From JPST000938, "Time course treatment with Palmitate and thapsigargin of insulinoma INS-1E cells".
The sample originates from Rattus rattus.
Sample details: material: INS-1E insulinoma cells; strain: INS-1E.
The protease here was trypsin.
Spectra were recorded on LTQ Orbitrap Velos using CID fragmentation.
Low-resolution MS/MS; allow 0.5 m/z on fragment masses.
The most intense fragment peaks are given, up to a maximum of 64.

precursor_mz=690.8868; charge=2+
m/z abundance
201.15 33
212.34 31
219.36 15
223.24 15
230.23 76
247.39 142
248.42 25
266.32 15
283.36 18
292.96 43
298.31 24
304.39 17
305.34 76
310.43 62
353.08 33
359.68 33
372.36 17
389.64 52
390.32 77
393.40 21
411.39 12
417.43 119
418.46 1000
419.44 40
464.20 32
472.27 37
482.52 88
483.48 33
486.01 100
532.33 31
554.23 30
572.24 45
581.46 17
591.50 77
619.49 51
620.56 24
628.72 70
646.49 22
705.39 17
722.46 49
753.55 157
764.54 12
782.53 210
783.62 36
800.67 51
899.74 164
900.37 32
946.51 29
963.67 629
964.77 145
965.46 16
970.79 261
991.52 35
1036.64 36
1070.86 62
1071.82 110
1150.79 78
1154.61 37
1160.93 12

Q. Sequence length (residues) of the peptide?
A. Length: 10 residues.

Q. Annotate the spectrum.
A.
y2 310.43
y3 411.39
y4 482.52
y7 753.55
y9 963.67
b1 418.46
b3 628.72
b5 800.67
b6 899.74
b7 970.79
b8 1071.82
y3-H2O 393.40
b5-H2O 782.53
b1 iso1 419.44
y4 iso1 483.48
b5-H2O iso1 783.62
y9 iso1 964.77

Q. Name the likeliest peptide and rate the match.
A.
  [iTRAQ8plex]-LPIGDVATQY (high)

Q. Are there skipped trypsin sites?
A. No missed cleavages.

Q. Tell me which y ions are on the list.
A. y2, y3, y4, y7 and y9.

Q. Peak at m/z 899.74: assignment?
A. The identity of the m/z 899.74 peak is b6: the first 6 residues (LPIGDV), charge 1+.

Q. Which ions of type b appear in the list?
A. b1, b3, b5, b6, b7 and b8.